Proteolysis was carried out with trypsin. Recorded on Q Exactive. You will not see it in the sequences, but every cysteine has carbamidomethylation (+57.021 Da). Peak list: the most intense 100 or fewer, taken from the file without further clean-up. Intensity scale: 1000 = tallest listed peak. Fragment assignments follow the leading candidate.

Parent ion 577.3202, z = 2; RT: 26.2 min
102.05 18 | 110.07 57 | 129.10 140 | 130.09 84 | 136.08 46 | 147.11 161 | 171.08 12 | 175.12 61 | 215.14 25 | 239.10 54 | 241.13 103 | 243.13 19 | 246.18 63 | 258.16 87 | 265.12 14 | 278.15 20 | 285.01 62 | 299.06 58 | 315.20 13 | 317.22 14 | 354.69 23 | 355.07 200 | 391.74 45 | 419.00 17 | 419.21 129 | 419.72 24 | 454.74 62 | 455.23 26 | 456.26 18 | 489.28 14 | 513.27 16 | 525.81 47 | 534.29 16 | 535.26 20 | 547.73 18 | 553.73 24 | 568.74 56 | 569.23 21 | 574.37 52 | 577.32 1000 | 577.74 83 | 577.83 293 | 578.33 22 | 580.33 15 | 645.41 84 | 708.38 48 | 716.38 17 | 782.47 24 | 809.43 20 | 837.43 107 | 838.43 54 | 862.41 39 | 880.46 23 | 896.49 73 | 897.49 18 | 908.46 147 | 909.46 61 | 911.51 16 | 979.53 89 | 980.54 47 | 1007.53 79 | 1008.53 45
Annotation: 147.11 y1 +K, 246.18 y2 +V, 317.22 y3 +A, 896.49 y9, 258.16 b2 +TR, 580.33 b6, 708.38 b7 +Q, 354.69 b7(2+), 837.43 b8 +E, 419.21 b8(2+), 908.46 b9 +A, 454.74 b9(2+), 1007.53 b10 +V, 129.10 y1-H2O, 130.09 y1-NH3, 241.13 b2-NH3, 809.43 a8, 880.46 a9, 979.53 a10, 577.32 parent(2+), 102.05 E immonium, 419.72 b8(2+) isotope, 455.23 b9(2+) isotope, 577.83 parent(2+) isotope, 578.33 parent(2+) 2nd isotope, 838.43 b8 isotope, 897.49 y9 isotope, 909.46 b9 isotope, 980.54 a10 isotope, 1008.53 b10 isotope
Top candidate: TRPGPAQEAVK
Assignment confidence: 99%
Modifications: none
Formula: C49H84N16O16
Calculated monoisotopic mass: 1152.6251 Da
Backbone bonds with an ion: 6 of 10
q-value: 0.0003
Observed mass: 1152.626 Da
Order not fixed by the main ion series: T1-R2, P3-A6